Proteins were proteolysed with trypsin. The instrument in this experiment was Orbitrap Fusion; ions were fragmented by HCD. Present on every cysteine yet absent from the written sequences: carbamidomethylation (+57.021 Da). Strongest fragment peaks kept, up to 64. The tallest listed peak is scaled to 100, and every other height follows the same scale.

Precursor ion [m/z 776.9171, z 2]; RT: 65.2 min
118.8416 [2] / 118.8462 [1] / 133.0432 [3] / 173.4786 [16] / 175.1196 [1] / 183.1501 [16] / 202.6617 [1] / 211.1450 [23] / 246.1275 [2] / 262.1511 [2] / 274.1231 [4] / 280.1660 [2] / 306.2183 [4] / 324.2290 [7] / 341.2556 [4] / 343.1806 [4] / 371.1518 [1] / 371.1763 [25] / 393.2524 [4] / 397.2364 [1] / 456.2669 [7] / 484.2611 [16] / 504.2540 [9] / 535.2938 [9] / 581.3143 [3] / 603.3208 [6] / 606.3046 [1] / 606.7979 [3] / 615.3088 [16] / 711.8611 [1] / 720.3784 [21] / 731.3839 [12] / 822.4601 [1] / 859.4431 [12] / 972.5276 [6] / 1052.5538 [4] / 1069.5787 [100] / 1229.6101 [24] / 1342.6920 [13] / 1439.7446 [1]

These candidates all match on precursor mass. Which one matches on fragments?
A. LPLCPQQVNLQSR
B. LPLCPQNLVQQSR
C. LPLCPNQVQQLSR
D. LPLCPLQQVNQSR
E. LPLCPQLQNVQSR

LPLCPLQQVNQSR, candidate D. Ion matches (b and y): 14 for A, 14 for B, 14 for C, 19 for D and 17 for E.

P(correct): 0.99
Ions assigned: Imm-C(cam) (133.0432), y1 (175.1196), a2 (183.1501), b2 (211.1450), int(LC-28) (246.1275), y2 (262.1511), int(LC) (274.1231), b3-18 (306.2183), b3 (324.2290), int(PLC) (371.1763), a4 (456.2669), b4 (484.2611), y4 (504.2540), y9^2 (535.2938), b5 (581.3143), y5 (603.3208), y10-18^2 (606.3046), y10-17^2 (606.7979), y10^2 (615.3088), y12-17^2 (711.8611), y12^2 (720.3784), y6 (731.3839), b7 (822.4601), y7 (859.4431), y8 (972.5276), y9-17 (1052.5538), y9 (1069.5787), y10 (1229.6101), y11 (1342.6920), y12 (1439.7446)